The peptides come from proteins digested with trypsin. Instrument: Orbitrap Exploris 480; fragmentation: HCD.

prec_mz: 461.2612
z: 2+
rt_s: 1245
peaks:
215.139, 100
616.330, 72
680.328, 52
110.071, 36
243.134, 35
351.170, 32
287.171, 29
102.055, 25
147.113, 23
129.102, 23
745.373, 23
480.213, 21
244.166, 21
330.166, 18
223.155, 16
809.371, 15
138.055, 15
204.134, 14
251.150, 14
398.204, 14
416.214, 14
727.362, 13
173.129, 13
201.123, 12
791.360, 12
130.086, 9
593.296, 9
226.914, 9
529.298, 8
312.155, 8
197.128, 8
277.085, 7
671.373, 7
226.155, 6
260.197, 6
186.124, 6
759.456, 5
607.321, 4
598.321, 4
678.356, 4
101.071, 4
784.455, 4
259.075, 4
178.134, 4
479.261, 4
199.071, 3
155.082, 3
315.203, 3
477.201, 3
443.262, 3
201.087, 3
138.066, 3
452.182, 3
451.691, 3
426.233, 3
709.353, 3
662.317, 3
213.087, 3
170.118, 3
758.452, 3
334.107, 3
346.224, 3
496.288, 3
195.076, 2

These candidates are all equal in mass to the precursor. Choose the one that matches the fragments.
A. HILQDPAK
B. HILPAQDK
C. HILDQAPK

Best fit: C
How many b and y ions match? 6 for A, 4 for B and 10 for C.

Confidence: almost certain
Fragment annotation: imm. Q (101.071) | imm. H (110.071) | y1-H2O (129.102) | y1-NH3 (130.086) | y1 (147.113) | a2 (223.155) | y2-H2O (226.155) | y2 (244.166) | b2 (251.150) | y3 (315.203) | b3-H2O (346.224) | y4-NH3 (426.233) | y4 (443.262) | b4 (479.261) | b5 (607.321) | y6 (671.373) | b6 (678.356) | y7 (784.455)